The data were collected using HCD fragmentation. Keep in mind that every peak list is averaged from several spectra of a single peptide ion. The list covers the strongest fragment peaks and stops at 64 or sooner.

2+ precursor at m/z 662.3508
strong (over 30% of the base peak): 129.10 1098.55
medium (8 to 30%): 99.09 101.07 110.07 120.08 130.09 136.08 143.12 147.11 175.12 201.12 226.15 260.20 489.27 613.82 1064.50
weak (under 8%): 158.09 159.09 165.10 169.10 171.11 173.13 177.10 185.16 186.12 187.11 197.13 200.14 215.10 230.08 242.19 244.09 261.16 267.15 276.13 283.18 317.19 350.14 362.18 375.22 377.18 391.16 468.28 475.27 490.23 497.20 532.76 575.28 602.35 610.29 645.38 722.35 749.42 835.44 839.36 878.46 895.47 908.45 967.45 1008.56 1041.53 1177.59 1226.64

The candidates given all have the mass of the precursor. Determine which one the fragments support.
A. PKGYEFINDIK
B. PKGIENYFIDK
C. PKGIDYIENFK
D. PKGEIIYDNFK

(A)
The number of matched b and y ions is 19 for A, 9 for B, 8 for C and 8 for D.

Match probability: 0.99
Ion assignments: 120.08 Imm-F | 129.10 y1-H2O+ | 130.09 y1-NH3+ | 136.08 Imm-Y | 147.11 y1+ | 186.12 internal-KG | 226.15 b2+ | 230.08 internal-ND | 242.19 y2-H2O+ | 260.20 y2+ | 261.16 internal-FI | 283.18 b3+ | 350.14 internal-GYE | 375.22 y3+ | 489.27 y4+ | 490.23 internal-FIND | 497.20 internal-GYEF | 532.76 b9++ | 575.28 b5+ | 602.35 y5+ | 613.82 y10++ | 722.35 b6+ | 749.42 y6+ | 835.44 b7+ | 878.46 y7+ | 1041.53 y8+ | 1064.50 b9+ | 1098.55 y9+ | 1177.59 b10+ | 1226.64 y10+